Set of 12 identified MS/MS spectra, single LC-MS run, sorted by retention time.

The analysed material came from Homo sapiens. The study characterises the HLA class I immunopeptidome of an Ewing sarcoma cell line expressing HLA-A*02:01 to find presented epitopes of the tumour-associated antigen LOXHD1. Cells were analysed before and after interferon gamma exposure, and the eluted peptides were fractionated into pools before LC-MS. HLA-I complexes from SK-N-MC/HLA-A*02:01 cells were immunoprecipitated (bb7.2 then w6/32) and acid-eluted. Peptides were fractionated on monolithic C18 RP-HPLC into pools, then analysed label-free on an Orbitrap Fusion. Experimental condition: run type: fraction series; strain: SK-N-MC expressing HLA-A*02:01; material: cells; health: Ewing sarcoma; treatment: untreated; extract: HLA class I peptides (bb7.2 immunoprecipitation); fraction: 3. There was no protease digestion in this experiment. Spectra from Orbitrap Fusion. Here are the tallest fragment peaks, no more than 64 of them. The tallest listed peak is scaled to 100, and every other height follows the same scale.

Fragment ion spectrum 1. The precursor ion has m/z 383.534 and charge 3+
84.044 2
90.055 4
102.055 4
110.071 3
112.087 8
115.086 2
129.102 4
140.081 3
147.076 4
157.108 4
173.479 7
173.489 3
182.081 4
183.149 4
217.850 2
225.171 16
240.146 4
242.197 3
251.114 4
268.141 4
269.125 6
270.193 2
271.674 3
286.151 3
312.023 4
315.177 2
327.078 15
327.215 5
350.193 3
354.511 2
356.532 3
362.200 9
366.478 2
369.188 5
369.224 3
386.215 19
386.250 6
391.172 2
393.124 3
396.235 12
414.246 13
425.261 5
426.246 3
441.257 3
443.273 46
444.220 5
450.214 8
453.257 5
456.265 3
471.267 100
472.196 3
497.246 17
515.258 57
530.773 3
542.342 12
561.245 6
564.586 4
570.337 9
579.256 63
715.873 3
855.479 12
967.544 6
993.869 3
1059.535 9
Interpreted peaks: 90.055 -> y(1) +A | 147.076 -> y(2) +G | 450.214 -> y(4) +RM[Oxidation] | 579.256 -> y(5) +E | 270.193 -> b(2) +RI | 327.215 -> b(3) +G | 414.246 -> b(4) +S | 471.267 -> b(5) +G | 570.337 -> b(6) +V | 350.193 -> b(7)++ +E | 855.479 -> b(8) +R | 1059.535 -> b(10) +M[Oxidation]G | 386.215 -> y(4)-CH4SO | 515.258 -> y(5)-CH4SO | 561.245 -> y(5)-H2O | 396.235 -> b(4)-H2O | 453.257 -> b(5)-H2O | 242.197 -> a(2) | 386.250 -> a(4) | 443.273 -> a(5) | 542.342 -> a(6) | 362.200 -> p-CH4SO+++ | 268.141 -> internal ER-H2O | 286.151 -> internal ER | 84.044 -> immonium E-H2O | 102.055 -> immonium E | 112.087 -> immonium R-NH3
Best match: RIGSGVERM[Oxidation]GA (confidence 0.99)

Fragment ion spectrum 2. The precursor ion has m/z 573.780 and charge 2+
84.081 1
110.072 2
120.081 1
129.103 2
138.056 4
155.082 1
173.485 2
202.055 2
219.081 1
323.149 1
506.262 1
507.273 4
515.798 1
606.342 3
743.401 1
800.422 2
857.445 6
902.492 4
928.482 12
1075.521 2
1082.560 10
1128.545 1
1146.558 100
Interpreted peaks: 507.273 -> y(4) | 606.342 -> y(5) +V | 743.401 -> y(6) +H | 800.422 -> y(7) +G | 857.445 -> y(8) +G | 928.482 -> y(9) +A | 1075.521 -> y(10) +M[Oxidation] | 219.081 -> b(2) +AM[Oxidation] | 155.082 -> b(2)-CH4SO | 1146.558 -> p | 323.149 -> internal AGGH | 110.072 -> immonium H | 120.081 -> immonium F
Best match: AM[Oxidation]AGGHVFRNA (confidence 0.99)

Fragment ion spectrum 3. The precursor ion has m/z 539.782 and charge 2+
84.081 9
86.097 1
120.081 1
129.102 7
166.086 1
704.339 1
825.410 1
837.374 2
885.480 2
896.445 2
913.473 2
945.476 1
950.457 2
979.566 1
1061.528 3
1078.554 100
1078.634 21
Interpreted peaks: 166.086 -> y(1) +F | 837.374 -> y(7) | 950.457 -> y(8) +L | 913.473 -> b(8) | 704.339 -> y(6)-H2O | 825.410 -> b(7)-NH3 | 896.445 -> b(8)-NH3 | 885.480 -> a(8) | 1078.554 -> p | 84.081 -> immonium K-NH3 | 86.097 -> immonium L/I | 120.081 -> immonium F
Best match: KLDEKNNAF (confidence 0.90)

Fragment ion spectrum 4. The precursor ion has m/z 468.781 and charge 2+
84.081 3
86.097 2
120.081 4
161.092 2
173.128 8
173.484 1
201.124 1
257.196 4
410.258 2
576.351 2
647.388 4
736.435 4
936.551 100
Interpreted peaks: 161.092 -> y(2) +AA | 736.435 -> y(7) | 201.124 -> b(2) +SL | 173.128 -> a(2) | 936.551 -> p | 84.081 -> immonium K-NH3 | 86.097 -> immonium L/I | 120.081 -> immonium F
Best match: SLKKATFAA (confidence 0.90)

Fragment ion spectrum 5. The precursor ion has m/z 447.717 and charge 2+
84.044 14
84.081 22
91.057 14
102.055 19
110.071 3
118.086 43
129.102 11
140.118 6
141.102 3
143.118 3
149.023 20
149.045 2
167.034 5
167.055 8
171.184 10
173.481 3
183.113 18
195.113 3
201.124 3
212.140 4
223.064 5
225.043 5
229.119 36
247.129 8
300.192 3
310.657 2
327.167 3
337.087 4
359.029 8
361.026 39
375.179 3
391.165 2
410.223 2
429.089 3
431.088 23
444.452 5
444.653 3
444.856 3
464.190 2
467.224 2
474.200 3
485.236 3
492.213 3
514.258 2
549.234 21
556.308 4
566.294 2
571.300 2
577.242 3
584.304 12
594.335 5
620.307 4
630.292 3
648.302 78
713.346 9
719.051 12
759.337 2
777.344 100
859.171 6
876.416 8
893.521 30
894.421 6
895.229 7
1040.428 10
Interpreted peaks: 118.086 -> y(1) +V | 247.129 -> y(2) +E | 391.165 -> b(3) +KM[Oxidation]D | 492.213 -> b(4) +T | 549.234 -> b(5) +G | 648.302 -> b(6) +V | 777.344 -> b(7) +E | 229.119 -> y(2)-H2O | 212.140 -> b(2)-CH4SO | 327.167 -> b(3)-CH4SO | 474.200 -> b(4)-H2O | 485.236 -> b(5)-CH4SO | 584.304 -> b(6)-CH4SO | 630.292 -> b(6)-H2O | 713.346 -> b(7)-CH4SO | 759.337 -> b(7)-H2O | 620.307 -> a(6) | 894.421 -> p | 84.044 -> immonium E-H2O | 84.081 -> immonium K-NH3 | 102.055 -> immonium E
Best match: KM[Oxidation]DTGVEV (confidence 0.99)

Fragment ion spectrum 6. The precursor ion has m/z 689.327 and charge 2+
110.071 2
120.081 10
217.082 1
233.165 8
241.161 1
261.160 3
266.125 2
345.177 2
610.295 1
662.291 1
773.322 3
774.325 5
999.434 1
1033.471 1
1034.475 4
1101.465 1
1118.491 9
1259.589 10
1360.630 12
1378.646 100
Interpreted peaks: 345.177 -> y(3) +PQT | 610.295 -> y(5) +HQ | 261.160 -> b(2) +FL | 1033.471 -> b(8) | 233.165 -> a(2) | 110.071 -> immonium H | 120.081 -> immonium F
Best match: FLSEYQHQPQT (confidence 0.90)

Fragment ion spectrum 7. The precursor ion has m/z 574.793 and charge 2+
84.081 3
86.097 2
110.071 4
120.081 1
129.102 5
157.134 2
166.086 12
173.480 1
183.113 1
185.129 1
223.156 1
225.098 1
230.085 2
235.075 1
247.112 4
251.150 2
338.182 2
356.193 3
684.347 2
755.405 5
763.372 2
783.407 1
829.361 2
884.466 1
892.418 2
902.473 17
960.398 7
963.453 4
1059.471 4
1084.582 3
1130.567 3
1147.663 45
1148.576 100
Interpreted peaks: 356.193 -> y(3) +HSI | 755.405 -> y(7) | 902.473 -> y(8) +F | 247.112 -> b(2) +VM[Oxidation] | 338.182 -> y(3)-H2O | 884.466 -> y(8)-H2O | 183.113 -> b(2)-CH4SO | 1148.576 -> p | 86.097 -> immonium L/I | 110.071 -> immonium H | 120.081 -> immonium F
Best match: VM[Oxidation]FGTQIHSI (confidence 0.90)

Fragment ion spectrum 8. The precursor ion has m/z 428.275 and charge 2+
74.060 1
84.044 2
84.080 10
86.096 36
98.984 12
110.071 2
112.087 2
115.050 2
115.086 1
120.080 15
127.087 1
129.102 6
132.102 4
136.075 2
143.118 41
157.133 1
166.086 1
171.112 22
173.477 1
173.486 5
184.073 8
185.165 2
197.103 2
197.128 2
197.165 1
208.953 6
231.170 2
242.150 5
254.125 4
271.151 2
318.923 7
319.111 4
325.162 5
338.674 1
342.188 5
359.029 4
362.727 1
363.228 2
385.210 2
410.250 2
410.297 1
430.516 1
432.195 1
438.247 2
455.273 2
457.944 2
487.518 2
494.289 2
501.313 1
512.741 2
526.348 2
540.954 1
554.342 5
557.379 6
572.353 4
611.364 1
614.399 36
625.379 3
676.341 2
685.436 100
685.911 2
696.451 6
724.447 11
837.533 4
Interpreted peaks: 132.102 -> y(1) +L | 231.170 -> y(2) +V | 557.379 -> y(5) +GRI | 614.399 -> y(6) +G | 685.436 -> y(7) +A | 171.112 -> b(2) +GL | 242.150 -> b(3) +A | 625.379 -> b(7) | 724.447 -> b(8) +V | 362.727 -> b(8)++ | 143.118 -> a(2) | 696.451 -> a(8) | 115.050 -> internal GG | 271.151 -> internal GGR | 342.188 -> internal AGGR | 86.096 -> immonium L/I | 112.087 -> immonium R-NH3
Best match: GLAGGRIVL (confidence 0.95)

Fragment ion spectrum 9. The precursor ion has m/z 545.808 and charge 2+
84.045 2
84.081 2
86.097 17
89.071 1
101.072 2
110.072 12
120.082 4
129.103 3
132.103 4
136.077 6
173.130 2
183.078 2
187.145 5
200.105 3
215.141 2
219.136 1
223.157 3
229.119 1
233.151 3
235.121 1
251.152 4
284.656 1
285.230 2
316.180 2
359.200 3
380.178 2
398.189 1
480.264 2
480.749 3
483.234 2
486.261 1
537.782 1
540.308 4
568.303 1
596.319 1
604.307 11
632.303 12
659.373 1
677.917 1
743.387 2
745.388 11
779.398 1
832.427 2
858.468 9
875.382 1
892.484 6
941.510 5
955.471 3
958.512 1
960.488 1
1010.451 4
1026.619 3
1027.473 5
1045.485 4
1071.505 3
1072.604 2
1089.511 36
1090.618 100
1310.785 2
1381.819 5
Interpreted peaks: 132.103 -> y(1) +L | 233.151 -> y(2) +T | 251.152 -> b(2) +HL | 398.189 -> b(3) +M[Oxidation] | 632.303 -> b(5) +PH | 745.388 -> b(6) +L | 858.468 -> b(7) +L | 480.264 -> b(8)++ +T | 215.141 -> y(2)-H2O | 380.178 -> b(3)-H2O | 568.303 -> b(5)-CH4SO | 941.510 -> b(8)-H2O | 223.157 -> a(2) | 604.307 -> a(5) | 1090.618 -> p | 86.097 -> immonium L/I | 110.072 -> immonium H
Best match: HLM[Oxidation]PHLLTL (confidence 0.99)

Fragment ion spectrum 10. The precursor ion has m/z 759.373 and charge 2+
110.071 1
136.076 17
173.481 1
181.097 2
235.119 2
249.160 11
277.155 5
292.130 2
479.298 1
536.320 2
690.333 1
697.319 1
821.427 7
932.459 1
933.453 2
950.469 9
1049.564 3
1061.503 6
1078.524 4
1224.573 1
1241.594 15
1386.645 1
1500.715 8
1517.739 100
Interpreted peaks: 479.298 -> y(4) | 536.320 -> y(5) +G | 821.427 -> y(8) +GNN | 950.469 -> y(9) +E | 1078.524 -> y(10) +Q | 1241.594 -> y(11) +Y | 277.155 -> b(2) +YL | 697.319 -> b(5) +YQE | 1386.645 -> b(12) | 932.459 -> y(9)-H2O | 1061.503 -> y(10)-NH3 | 1224.573 -> y(11)-NH3 | 249.160 -> a(2) | 1517.739 -> p | 235.119 -> internal PH | 292.130 -> internal YQ | 110.071 -> immonium H | 136.076 -> immonium Y
Best match: YLYQEGNNGPHLI (confidence 0.99)

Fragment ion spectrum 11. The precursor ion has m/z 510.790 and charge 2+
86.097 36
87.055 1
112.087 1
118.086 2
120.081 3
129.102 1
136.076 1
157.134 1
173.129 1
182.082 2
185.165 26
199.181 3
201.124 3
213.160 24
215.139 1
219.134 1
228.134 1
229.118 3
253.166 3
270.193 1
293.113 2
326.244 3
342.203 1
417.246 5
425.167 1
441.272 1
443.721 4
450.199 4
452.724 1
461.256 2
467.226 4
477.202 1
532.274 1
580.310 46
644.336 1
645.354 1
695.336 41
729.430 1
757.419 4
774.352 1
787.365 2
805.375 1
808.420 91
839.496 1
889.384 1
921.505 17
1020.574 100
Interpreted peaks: 182.082 -> y(1) +Y | 467.226 -> y(3) +RE | 580.310 -> y(4) +I | 695.336 -> y(5) +D | 808.420 -> y(6) +I | 921.505 -> y(7) +L | 461.256 -> y(7)++ | 213.160 -> b(2) +VL | 326.244 -> b(3) +I | 441.272 -> b(4) +D | 839.496 -> b(7) +IRE | 293.113 -> y(2)-H2O | 450.199 -> y(3)-NH3 | 185.165 -> a(2) | 1020.574 -> p | 201.124 -> internal ID-CO | 229.118 -> internal ID | 270.193 -> internal IR | 342.203 -> internal LID | 86.097 -> immonium L/I | 112.087 -> immonium R-NH3 | 136.076 -> immonium Y
Best match: VLIDIREY (confidence 0.99)

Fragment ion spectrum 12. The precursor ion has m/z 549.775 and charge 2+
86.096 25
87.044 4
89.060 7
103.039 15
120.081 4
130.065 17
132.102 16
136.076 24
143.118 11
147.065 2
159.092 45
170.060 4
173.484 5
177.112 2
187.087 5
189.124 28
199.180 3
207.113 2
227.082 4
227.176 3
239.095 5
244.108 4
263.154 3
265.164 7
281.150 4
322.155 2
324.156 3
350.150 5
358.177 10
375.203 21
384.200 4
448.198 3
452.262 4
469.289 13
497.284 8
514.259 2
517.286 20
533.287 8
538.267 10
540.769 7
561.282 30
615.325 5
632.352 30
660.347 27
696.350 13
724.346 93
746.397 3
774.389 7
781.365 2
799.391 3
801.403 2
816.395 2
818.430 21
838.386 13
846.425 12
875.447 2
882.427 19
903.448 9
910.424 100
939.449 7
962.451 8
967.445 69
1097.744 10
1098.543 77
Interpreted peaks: 132.102 -> y(1) +L | 189.124 -> y(2) +G | 375.203 -> y(3) +W | 538.267 -> y(4) +Y | 448.198 -> b(4) | 561.282 -> b(5) +I | 724.346 -> b(6) +Y | 910.424 -> b(7) +W | 967.445 -> b(8) +G | 384.200 -> b(4)-CH4SO | 497.284 -> b(5)-CH4SO | 660.347 -> b(6)-CH4SO | 846.425 -> b(7)-CH4SO | 903.448 -> b(8)-CH4SO | 533.287 -> a(5) | 696.350 -> a(6) | 882.427 -> a(7) | 939.449 -> a(8) | 540.769 -> p-H2O++ | 1098.543 -> p | 244.108 -> internal WG | 322.155 -> internal YW-CO | 350.150 -> internal YW | 86.096 -> immonium L/I | 136.076 -> immonium Y | 159.092 -> immonium W
Best match: RM[Oxidation]SGIYWGL (confidence 0.99)